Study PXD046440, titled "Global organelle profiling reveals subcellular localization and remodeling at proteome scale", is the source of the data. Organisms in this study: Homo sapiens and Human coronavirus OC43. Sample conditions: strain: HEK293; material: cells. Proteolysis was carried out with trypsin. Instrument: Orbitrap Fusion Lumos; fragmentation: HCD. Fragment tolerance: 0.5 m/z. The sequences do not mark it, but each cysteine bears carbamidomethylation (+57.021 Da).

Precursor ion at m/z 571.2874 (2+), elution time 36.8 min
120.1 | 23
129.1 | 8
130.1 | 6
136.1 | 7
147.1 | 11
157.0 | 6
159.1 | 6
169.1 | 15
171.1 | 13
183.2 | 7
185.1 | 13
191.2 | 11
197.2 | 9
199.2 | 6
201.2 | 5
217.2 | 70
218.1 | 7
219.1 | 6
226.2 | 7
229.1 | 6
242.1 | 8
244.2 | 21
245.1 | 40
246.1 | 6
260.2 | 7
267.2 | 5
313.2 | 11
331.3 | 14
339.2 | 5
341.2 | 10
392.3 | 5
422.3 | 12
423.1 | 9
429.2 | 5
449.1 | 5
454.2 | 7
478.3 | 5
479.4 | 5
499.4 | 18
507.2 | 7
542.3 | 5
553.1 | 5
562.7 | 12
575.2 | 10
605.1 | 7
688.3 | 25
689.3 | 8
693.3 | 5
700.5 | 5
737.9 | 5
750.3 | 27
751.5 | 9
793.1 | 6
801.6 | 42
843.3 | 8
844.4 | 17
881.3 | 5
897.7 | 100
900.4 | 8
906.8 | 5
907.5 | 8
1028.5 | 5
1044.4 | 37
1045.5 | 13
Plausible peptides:
- PFFGNTFSPK: 0.99
PTMs: none | Molecular formula: C56H76N12O14 | Calculated monoisotopic mass: 1140.5604 Da | Precursor mass error: -0.1 ppm | Cleavages seen: 8 of 9 | From protein: Protein chibby homolog 1 (CBY1, Q9Y3M2) | Position in protein: 2-11 | Species: Homo sapiens | Neutral mass: 1140.560 Da
What each peak is:
120.1 → immonium F
129.1 → y1-H2O
147.1 → y1
217.2 → a2
226.2 → y2-H2O
244.2 → y2
245.1 → b2
313.2 → y3-H2O
331.3 → y3
392.3 → b3
449.1 → b4
478.3 → y4
693.3 → y6
750.3 → y7
881.3 → b8-NH3
897.7 → y8
1044.4 → y9
1045.5 → y9 M+1